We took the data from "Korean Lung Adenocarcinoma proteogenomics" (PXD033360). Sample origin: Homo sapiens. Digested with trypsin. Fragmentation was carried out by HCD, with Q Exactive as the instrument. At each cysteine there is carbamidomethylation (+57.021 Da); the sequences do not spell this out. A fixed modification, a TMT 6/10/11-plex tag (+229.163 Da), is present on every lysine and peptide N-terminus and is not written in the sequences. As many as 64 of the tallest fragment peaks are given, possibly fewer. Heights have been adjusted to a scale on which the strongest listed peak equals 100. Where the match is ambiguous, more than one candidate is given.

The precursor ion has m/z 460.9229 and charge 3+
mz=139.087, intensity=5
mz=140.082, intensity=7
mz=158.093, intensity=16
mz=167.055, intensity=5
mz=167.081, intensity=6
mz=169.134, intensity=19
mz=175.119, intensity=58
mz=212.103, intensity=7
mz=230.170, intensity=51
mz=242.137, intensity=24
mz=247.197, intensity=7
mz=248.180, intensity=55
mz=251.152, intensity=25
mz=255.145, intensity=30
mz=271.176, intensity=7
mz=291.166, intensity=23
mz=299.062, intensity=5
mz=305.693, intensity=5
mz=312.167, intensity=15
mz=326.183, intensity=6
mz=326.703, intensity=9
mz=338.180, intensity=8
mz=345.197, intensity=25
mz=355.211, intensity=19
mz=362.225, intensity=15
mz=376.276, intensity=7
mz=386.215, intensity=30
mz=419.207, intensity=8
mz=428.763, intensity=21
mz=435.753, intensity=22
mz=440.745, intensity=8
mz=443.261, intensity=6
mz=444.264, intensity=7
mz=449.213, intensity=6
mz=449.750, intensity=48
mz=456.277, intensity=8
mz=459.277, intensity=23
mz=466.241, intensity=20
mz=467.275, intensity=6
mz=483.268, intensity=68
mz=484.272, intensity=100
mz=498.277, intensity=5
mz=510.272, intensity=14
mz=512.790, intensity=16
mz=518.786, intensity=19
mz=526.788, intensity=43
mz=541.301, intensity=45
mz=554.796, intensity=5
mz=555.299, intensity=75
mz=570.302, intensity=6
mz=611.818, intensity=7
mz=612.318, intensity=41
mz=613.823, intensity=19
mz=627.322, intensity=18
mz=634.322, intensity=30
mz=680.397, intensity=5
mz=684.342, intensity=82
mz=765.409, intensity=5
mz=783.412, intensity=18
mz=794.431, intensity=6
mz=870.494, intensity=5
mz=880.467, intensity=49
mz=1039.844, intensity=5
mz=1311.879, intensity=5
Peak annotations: y1+ (175.119), y4+ (386.215), y5+ (483.268), y5++ (242.137), y6+ (570.302), y7+ (627.322), y8+ (684.342), y9+ (783.412), y10+ (880.467), y11++ (518.786), b1+ (345.197), b2++ (251.152), b7++ (449.750), b8++ (498.277), b9++ (526.788), b10++ (555.299), y1-NH3+ (158.093), y2-NH3+ (255.145), y3-NH3+ (312.167), y5-NH3+ (466.241), y11-NH3++ (510.272), b2-NH3+ (484.272), b3-NH3++ (291.166), b4-NH3+ (680.397), b6-NH3+ (794.431), b7-H2O++ (440.745), internal PGG (212.103), tag ion (230.170)
Potential peptides: {"DRPVGGSPGGPR": "99%"}
Formula: C55[13C]4H98N19[15N]O18
Theoretical neutral mass: 1379.7473 Da
Share of listed intensity explained: 65%
Bond coverage: 11 of 11
Source protein: E3 ubiquitin-protein ligase ZNRF2 (ZNRF2, Q8NHG8)
Species: Homo sapiens
Order not fixed by the main ion series: none